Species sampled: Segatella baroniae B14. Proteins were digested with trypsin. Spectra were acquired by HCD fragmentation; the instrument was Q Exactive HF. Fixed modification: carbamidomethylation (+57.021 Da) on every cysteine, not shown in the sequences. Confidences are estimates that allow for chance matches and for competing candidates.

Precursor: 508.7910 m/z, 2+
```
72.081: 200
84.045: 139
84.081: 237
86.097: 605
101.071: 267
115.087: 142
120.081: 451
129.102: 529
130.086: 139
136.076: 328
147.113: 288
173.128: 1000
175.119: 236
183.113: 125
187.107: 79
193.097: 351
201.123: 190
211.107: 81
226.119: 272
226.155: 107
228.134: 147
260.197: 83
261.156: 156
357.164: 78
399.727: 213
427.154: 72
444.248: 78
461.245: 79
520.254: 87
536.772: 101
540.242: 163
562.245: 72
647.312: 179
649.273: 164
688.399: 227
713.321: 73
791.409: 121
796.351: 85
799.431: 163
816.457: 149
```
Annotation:
| m/z | ion |
|---|---|
| 147.113 | y1 +K |
| 260.197 | y2 +I |
| 688.399 | y7 |
| 816.457 | y8 +Q |
| 201.123 | b2 +TV |
| 129.102 | y1-H2O |
| 130.086 | y1-NH3 |
| 799.431 | y8-NH3 |
| 399.727 | y8-H2O^2 |
| 183.113 | b2-H2O |
| 173.128 | a2 |
| 228.134 | internal-VQ |
| 72.081 | imm. V |
| 84.045 | imm. Q-NH3 |
| 84.081 | imm. K-NH3 |
| 86.097 | imm. L/I |
| 101.071 | imm. Q |
Rank 1: TVQGGSNIIK
Posterior probability: 90%
Modified residues: none; Chemical formula: C43H77N13O15; Calculated mass: 1015.5662 Da; Explained intensity: 57%; Backbone bonds with an ion: 4 of 9; From protein: Malate dehydrogenase (mdh, D8DU30); Residues: 215-224; Neutral mass: 1015.567 Da